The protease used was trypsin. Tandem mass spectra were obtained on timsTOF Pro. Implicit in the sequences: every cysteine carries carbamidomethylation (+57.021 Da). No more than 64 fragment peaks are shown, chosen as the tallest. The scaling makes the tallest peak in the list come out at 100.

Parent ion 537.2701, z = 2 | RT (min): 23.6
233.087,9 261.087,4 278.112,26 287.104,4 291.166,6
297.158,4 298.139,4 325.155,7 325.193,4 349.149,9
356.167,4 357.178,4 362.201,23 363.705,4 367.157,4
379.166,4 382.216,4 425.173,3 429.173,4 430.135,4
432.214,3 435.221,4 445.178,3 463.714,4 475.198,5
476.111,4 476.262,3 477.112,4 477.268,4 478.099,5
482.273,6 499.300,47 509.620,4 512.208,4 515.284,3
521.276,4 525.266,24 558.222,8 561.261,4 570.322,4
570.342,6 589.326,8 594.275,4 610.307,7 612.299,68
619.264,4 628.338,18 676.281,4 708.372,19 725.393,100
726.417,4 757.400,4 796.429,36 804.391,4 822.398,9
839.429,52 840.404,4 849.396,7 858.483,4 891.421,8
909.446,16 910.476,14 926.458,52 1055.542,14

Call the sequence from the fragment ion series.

The precursor ion (m/z 537.2701, charge 2+) has a neutral mass of 1072.526 Da.

Here is the y series, read from the C-terminus and starting from water plus a proton (19.018):
y ion 291.166: +272.148 = unidentified residues
y ion 362.201: +71.035 = A
y ion 525.266: +163.065 = Y
y ion 612.299: +87.033 = S
y ion 725.393: +113.094 = L/I
y ion 839.429: +114.036 = N
y ion 926.458: +87.029 = S
Subtract the last y ion from the whole peptide (MH+): 147.07 = F

b-ion ladder, read starting at the N-terminus, from a single proton (1.007):
b ion 349.149: +348.142 = unidentified residues
b ion 840.404: +491.255 = unidentified residues
Gap between the last b ion and the whole peptide (MH+, less water): 215.12 = a gap that fits K + S (order open)

Between the cleavages of b 840.404 and y 291.166, by the precursor mass: 57.03 = G

That gives FSNLSYAG<gap 215.12>; these steps do not settle the rest. Leu and Ile weigh the same, so both are written L.

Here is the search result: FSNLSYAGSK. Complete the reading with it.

215.12 = SK (calculated 215.127)
The whole peptide comes to 1072.519 Da, against 1072.526 measured.

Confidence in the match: almost certain
Peaks accounted for:
291.17: y3+
298.14: y6-NH3++
349.15: b3+
362.20: y4+
435.22: int LSYA
525.27: y5+
612.30: y6+
725.39: y7+
822.40: y8-NH3+
839.43: y8+
840.40: b8+
909.45: y9-NH3+
926.46: y9+